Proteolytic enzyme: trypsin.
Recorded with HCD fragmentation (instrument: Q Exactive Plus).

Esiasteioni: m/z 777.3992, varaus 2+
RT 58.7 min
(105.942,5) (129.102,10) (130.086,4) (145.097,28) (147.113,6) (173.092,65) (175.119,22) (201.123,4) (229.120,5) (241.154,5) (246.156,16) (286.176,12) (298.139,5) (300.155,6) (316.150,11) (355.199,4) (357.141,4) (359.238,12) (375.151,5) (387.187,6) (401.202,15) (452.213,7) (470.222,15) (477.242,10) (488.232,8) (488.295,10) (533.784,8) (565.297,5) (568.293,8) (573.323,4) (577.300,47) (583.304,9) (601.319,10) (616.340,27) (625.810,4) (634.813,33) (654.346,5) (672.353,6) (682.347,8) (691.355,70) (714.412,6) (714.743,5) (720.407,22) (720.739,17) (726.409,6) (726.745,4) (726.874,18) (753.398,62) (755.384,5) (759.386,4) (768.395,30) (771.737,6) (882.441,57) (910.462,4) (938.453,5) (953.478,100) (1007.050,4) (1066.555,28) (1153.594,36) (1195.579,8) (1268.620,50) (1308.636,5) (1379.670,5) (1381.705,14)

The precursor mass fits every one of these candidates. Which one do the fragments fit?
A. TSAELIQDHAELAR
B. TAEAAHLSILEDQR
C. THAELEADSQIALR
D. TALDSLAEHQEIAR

D.

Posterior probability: 99%
Assigned peaks: 145.097 = a2, 173.092 = b2, 175.119 = y1, 201.123 = int SL, 229.120 = int LD, 246.156 = y2, 286.176 = b3, 298.139 = int LDS-H2O, 300.155 = int ALD, 316.150 = int LDS, 359.238 = y3, 387.187 = int ALDS, 401.202 = b4, 470.222 = b5-H2O, 477.242 = y8++, 488.232 = b5, 533.784 = y9++, 568.293 = y10-H2O++, 573.323 = a6, 577.300 = y10++, 583.304 = b6-H2O, 601.319 = b6, 616.340 = y5, 625.810 = y11-H2O++, 634.813 = y11++, 654.346 = b7-H2O, 672.353 = b7, 682.347 = y12-H2O++, 691.355 = y12++, 726.874 = y13++, 753.398 = y6, 768.395 = parent-H2O++, 882.441 = y7, 910.462 = a9, 938.453 = b9, 953.478 = y8, 1066.555 = y9, 1153.594 = y10, 1268.620 = y11, 1308.636 = b12, 1379.670 = b13, 1381.705 = y12